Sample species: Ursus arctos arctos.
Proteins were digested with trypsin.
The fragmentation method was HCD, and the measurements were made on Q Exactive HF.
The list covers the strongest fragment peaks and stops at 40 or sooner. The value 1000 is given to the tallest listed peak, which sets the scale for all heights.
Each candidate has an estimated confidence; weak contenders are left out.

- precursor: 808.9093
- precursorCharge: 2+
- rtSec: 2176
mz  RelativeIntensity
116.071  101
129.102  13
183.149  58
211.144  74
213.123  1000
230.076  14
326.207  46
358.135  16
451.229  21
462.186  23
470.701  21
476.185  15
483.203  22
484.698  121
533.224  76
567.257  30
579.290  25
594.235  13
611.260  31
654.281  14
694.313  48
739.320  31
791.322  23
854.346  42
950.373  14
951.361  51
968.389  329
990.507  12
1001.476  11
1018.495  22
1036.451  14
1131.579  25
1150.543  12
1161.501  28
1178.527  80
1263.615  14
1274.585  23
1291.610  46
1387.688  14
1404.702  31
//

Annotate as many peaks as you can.
116.071 y1
183.149 int PL-CO
211.144 int PL
213.123 y2
230.076 int DN
326.207 y3
358.135 int QDN
451.229 int PGPAQ
483.203 b5
579.290 int PGPAQQ
594.235 b6-NH3
611.260 b6
654.281 int PAQQDN
739.320 b7
854.346 b8
950.373 b9-H2O
951.361 b9-NH3
968.389 b9
1161.501 b11-NH3
1178.527 b11
1263.615 a12
1274.585 b12-NH3
1291.610 b12
1404.702 b13

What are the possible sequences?
C(+57.02)PGPAQQDNPLILPP
Conf.: 0.99

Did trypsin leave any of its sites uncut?
It has none.